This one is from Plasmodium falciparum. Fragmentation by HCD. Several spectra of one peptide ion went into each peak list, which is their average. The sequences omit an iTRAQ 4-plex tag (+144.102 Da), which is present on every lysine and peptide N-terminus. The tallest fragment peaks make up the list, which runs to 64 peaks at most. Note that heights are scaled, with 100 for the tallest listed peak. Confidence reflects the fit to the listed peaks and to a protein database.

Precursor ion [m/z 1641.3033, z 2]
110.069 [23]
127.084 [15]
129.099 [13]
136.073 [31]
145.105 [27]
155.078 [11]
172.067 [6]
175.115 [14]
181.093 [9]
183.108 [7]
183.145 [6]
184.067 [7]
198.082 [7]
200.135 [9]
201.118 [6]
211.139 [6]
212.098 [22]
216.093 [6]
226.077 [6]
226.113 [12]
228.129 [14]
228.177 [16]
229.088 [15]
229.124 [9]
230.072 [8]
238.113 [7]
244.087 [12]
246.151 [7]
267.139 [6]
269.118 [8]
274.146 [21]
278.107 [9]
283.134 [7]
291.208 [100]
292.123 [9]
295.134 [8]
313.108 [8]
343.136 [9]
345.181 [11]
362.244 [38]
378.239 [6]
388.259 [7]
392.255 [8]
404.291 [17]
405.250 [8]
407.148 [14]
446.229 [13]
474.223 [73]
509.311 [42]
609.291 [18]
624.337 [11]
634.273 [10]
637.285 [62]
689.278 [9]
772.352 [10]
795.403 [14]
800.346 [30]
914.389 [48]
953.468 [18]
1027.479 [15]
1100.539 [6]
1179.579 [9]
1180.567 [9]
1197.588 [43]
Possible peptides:
1) EAEYYNINDNNFAIGVIPFGTGNDFAK, probability 0.99
PTMs: only the fixed ones; Formula: C144[13C]6H217N35[15N]2O46; Calculated mass: 3280.5920 Da; Cleavages seen: 15 of 26
Marked peaks:
  136.073 imm. Y
  145.105 intact tag
  172.067 internal GN
  183.145 internal IP-CO
  198.082 internal GTG-H2O
  200.135 internal NI-CO
  211.139 internal IP
  216.093 internal GTG
  228.129 internal NI
  229.088 internal NN
  230.072 internal ND
  246.151 a1
  274.146 b1
  278.107 internal YN
  291.208 y1
  345.181 b2
  362.244 y2
  446.229 a3
  474.223 b3
  509.311 y3
  609.291 a4
  624.337 y4
  637.285 b4
  772.352 a5
  795.403 y6
  800.346 b5
  914.389 b6
  953.468 y8
  1027.479 b7
  1100.539 y9
  1179.579 y10-H2O
  1180.567 y10-NH3
  1197.588 y10